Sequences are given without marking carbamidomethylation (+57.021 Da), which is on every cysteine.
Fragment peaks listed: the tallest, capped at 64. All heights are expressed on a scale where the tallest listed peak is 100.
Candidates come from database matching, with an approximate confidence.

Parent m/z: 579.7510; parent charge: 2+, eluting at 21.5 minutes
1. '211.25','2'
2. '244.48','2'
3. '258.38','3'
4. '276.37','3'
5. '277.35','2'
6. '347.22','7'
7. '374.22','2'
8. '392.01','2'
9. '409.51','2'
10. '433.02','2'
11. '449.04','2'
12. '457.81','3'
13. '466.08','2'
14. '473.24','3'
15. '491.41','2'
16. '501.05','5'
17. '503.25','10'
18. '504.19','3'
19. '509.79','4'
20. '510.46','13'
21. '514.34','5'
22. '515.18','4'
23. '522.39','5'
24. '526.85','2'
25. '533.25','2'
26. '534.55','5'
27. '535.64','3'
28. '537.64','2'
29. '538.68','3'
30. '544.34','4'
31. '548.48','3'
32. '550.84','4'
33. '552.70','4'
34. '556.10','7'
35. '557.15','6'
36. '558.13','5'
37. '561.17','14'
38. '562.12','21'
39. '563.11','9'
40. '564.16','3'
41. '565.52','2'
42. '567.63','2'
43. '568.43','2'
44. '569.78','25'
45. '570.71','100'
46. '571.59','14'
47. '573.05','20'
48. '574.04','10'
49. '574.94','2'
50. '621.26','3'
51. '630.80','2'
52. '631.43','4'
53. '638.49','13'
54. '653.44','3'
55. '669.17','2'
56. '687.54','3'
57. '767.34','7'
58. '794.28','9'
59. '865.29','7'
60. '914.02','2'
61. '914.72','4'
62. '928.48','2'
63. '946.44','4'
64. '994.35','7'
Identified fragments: 276.37 [y2 +EK], 347.22 [y3 +A], 510.46 [y4 +Y], 638.49 [y5 +Q], 767.34 [y6 +E], 374.22 [b3-H2O], 503.25 [b4-H2O], 631.43 [b5-H2O], 794.28 [b6-H2O], 570.71 [precursor-H2O++], 504.19 [b4-H2O M+1]
ID: EDFEQYAEK
How sure: 99%
Chemical formula: C51H71N11O20
Share of listed intensity explained: 39%
Bond coverage: 5 of 8
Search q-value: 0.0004
Order taken from the database: E1-F3, E8-K9

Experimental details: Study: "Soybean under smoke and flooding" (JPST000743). The study asks how plant-derived smoke affects early growth of soybean and its tolerance to flooding. Soybean seedlings were treated with 2000 ppm plant-derived smoke or left untreated, with or without flooding stress, and roots including hypocotyl were analysed by gel-free/label-free proteomics and metabolomics. Protein digestion was performed with trypsin. Instrument used: LTQ Orbitrap. Fragment m/z values are accurate only to about 0.5.